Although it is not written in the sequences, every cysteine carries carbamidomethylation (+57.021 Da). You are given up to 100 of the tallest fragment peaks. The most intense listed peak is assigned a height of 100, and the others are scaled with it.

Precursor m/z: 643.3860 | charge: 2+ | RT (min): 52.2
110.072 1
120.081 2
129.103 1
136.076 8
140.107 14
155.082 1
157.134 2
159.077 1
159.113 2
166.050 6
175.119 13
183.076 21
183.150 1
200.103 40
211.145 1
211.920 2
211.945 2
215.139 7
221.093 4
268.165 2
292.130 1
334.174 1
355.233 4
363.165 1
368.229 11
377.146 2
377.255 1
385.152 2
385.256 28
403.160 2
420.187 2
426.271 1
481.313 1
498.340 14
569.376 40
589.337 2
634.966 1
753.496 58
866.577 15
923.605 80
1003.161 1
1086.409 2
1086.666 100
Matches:
  AQYGIK(+56.03)ALPIR [90%]
Theoretical neutral mass: 1284.7554 Da
Explained intensity: 89%
Bonds covered: 8 of 10
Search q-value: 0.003
Measured neutral mass: 1284.757 Da
Order not shown by the fragments: A1-Q2, P9-I10
Annotated peaks:
1086.67 → y(9)
923.61 → y(8)
753.50 → y(6)
569.38 → y(5)
200.10 → b(2)
385.26 → y(3)
183.08 → b(2)-NH3
866.58 → y(7)
498.34 → y(4)
175.12 → y(1)
368.23 → y(3)-NH3
136.08 → immonium Y
221.09 → int(YG)
355.23 → int(GIK(+56.03))
403.16 → b(4)-NH3
420.19 → b(4)
334.17 → int(YGI)
426.27 → int(GIK(+56.03)A)
481.31 → y(4)-NH3
211.15 → int(LP)
363.17 → b(3)
377.26 → y(6)(2+)
292.13 → int(QY)
183.15 → int(LP-CO)

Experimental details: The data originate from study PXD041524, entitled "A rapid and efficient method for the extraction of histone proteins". In terms of species, the sample is from Saccharomyces cerevisiae. The study develops a filter-aided sample preparation method using acidified ethanol to extract histones from yeast and mammalian cells, aiming to preserve histone integrity and prevent H3 N-terminal clipping. Histone modifications are then profiled by LC-MS/MS, including in fungal clinical isolates available in small amounts. The protein sample was treated with trypsin for digestion. Data acquired on Q Exactive HF.